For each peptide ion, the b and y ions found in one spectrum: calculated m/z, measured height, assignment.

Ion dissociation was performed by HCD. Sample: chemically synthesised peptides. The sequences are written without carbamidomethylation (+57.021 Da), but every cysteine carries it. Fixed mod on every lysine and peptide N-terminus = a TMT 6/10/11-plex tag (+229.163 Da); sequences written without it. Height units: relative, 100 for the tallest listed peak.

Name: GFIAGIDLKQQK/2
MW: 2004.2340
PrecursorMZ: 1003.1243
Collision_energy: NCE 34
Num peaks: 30
287.192 33 b1
376.276 65 y1
434.260 87 b2
504.334 36 y2
547.344 94 b3
609.385 14 y6++
618.381 73 b4
632.393 42 y3
665.927 6 y7++
675.403 41 b5
687.431 18 b9++
694.437 20 y8++
729.956 26 y9++
751.461 16 b10++
786.498 12 y10++
788.487 33 b6
815.490 26 b11++
860.032 16 y11++
903.514 100 b7
989.651 29 y4
1016.598 14 b8
1102.735 74 y5
1217.762 37 y6
1330.846 7 y7
1373.856 15 b9
1387.867 34 y8
1458.904 38 y9
1501.914 9 b10
1571.989 10 y10
1629.973 8 b11

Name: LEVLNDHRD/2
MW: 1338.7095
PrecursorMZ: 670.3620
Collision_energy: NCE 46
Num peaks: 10
290.146 15 y2
343.254 37 b1
427.205 100 y3
472.297 98 b2
571.365 45 b3
684.449 16 b4
798.492 11 b5
868.427 5 y7
913.519 29 b6
997.470 3 y8

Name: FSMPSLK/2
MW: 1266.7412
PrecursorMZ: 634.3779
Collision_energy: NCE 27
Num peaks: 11
376.276 26 y1
377.239 42 b1
464.271 28 b2
489.360 6 y2
576.392 5 y3
595.311 73 b3
673.445 100 y4
692.364 2 b4
779.396 4 b5
804.485 12 y5
891.517 24 y6

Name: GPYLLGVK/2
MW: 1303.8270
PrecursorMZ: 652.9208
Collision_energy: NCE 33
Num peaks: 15
287.192 51 b1
376.276 91 y1
384.244 3 b2
475.344 15 y2
509.829 3 y7++
532.366 100 y3
547.308 31 b3
645.450 66 y4
660.392 71 b4
758.534 25 y5
773.476 53 b5
830.497 27 b6
921.597 10 y6
929.566 40 b7
1018.650 48 y7

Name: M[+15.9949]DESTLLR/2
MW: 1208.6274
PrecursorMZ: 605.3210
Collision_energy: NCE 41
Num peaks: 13
175.119 100 y1
288.203 8 y2
377.206 2 b1
401.287 8 y3
492.233 3 b2
502.335 7 y4
589.367 23 y5
621.275 5 b3
708.307 4 b4
718.409 45 y6
809.355 10 b5
833.436 30 y7
922.439 3 b6

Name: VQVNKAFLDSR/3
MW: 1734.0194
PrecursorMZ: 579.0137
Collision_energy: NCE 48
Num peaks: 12
175.119 20 y1
262.151 100 y2
329.239 15 b1
377.178 2 y3
457.297 18 b2
514.337 8 b5++
549.855 4 b6++
556.366 4 b3
623.390 1 b7++
637.330 2 y5
670.409 4 b4
708.367 2 y6

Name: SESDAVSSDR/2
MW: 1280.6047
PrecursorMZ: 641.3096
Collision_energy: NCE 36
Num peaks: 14
175.119 100 y1
317.202 6 b1
446.245 16 b2
464.210 4 y4
634.315 72 y6
648.304 78 b4
719.341 47 b5
749.342 4 y7
818.409 37 b6
836.374 16 y8
905.441 7 b7
965.417 6 y9
992.473 5 b8
1107.500 54 b9

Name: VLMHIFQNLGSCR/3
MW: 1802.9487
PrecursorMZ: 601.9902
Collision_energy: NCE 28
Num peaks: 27
175.119 2 y1
329.239 1 b1
335.150 2 y2
355.715 100 b4++
412.257 45 b5++
417.698 1 y7++
422.182 2 y3
442.323 5 b2
479.203 25 y4
485.791 19 b6++
491.232 2 y8++
547.774 3 y9++
549.820 19 b7++
573.363 36 b3
592.287 13 y5
606.842 22 b8++
616.304 3 y10++
663.384 12 b9++
691.894 3 b10++
706.330 26 y6
710.422 35 b4
735.410 1 b11++
823.506 5 b5
834.389 26 y7
970.575 2 b6
981.457 45 y8
1094.541 7 y9

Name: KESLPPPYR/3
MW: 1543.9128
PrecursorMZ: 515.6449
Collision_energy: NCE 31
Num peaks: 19
175.119 38 y1
266.648 2 y4++
294.218 5 b1++
315.174 13 y5++
358.739 21 b2++
402.255 33 b3++
435.235 2 y3
458.797 100 b4++
507.323 30 b5++
532.288 12 y4
555.850 9 b6++
604.376 4 b7++
629.341 50 y5
685.908 22 b8++
742.425 6 y6
803.503 4 b3
829.457 12 y7
916.587 14 b4
958.499 5 y8

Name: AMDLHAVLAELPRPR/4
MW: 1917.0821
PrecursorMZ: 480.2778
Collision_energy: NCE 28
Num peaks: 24
263.166 2 y4++
272.172 2 y2
301.207 1 b1
319.708 24 y5++
384.230 1 y6++
399.212 31 b5++
419.748 7 y7++
420.251 40 y11+++
432.248 2 b2
434.731 20 b6++
457.945 59 y12+++
476.290 28 y8++
484.265 10 b7++
525.326 4 y4
525.825 43 y9++
540.807 5 b8++
547.275 69 b3
561.343 100 y10++
576.326 4 b9++
629.873 7 y11++
638.410 1 y5
640.847 5 b10++
660.359 31 b4
838.489 1 y7